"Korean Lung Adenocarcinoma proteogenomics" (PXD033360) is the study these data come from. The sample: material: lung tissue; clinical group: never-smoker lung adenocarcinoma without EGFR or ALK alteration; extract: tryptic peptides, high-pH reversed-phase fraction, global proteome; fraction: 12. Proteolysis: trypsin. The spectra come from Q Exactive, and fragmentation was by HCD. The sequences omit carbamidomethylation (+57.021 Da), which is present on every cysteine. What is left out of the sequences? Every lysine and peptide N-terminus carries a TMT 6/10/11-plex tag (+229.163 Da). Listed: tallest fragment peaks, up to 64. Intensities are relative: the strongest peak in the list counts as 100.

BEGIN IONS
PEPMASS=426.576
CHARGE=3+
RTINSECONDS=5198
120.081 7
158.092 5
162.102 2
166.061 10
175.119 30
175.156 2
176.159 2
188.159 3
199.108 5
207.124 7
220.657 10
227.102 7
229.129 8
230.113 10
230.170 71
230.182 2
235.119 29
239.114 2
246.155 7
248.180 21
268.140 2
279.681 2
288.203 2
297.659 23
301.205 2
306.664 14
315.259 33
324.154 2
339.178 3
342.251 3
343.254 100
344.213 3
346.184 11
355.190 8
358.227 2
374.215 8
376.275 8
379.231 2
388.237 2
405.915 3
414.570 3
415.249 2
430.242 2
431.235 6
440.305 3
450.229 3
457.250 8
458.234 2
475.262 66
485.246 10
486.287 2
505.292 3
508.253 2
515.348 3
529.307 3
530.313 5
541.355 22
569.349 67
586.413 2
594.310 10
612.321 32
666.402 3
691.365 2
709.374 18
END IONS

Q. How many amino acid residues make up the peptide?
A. 9 amino acid residues.

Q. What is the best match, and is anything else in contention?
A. IPEPHTQAR
Match probability: 99%

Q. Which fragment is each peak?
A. 158.09 [y1-NH3]; 175.12 [y1]; 199.11 [int(PE-CO)]; 207.12 [int(PH-CO)]; 227.10 [int(PE)]; 229.13 [y2-NH3]; 230.11 [int(TQ)]; 230.17 [whole tag]; 235.12 [int(PH)]; 239.11 [int(HT)]; 246.16 [y2]; 297.66 [y5-H2O^2+]; 306.66 [y5^2+]; 315.26 [a1]; 324.15 [int(PEP)]; 343.25 [b1]; 346.18 [y6-H2O^2+]; 355.19 [y6^2+]; 374.22 [y3]; 440.31 [b2]; 457.25 [y4-H2O]; 458.23 [y4-NH3]; 475.26 [y4]; 541.36 [a3]; 569.35 [b3]; 594.31 [y5-H2O]; 612.32 [y5]; 666.40 [b4]; 691.37 [y6-H2O]; 709.37 [y6]

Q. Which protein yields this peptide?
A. Protein AHNAK2 (AHNAK2, Q8IVF2), residues 5525 to 5533.

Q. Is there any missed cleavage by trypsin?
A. No, none.

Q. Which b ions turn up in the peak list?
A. b1, b2, b3 and b4.

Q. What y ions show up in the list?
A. y1, y2, y3, y4, y5 and y6.